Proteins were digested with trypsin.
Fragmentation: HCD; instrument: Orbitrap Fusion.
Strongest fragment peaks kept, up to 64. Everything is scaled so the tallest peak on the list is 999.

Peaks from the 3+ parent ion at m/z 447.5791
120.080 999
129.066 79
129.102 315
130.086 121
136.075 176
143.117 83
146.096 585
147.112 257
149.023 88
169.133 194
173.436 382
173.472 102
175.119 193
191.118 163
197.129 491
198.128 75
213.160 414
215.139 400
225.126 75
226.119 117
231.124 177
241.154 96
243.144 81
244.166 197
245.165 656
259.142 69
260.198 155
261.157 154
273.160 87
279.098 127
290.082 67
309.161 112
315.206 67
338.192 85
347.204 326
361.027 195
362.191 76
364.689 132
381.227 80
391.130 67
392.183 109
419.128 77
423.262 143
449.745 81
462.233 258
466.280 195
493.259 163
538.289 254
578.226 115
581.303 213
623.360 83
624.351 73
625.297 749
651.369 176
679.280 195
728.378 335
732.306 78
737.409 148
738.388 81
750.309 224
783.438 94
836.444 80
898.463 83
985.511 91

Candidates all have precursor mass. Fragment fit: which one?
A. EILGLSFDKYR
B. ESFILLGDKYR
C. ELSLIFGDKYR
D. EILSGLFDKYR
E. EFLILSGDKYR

Candidate D: EILSGLFDKYR.

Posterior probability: 99%
Peak annotations:
* 175.119 = y1
* 466.280 = y3
* 581.303 = y4
* 728.378 = y5
* 364.689 = y5 2+
* 898.463 = y7
* 449.745 = y7 2+
* 985.511 = y8
* 493.259 = y8 2+
* 225.126 = b2-H2O
* 215.139 = a2
* 120.080 = Imm-F
* 136.075 = Imm-Y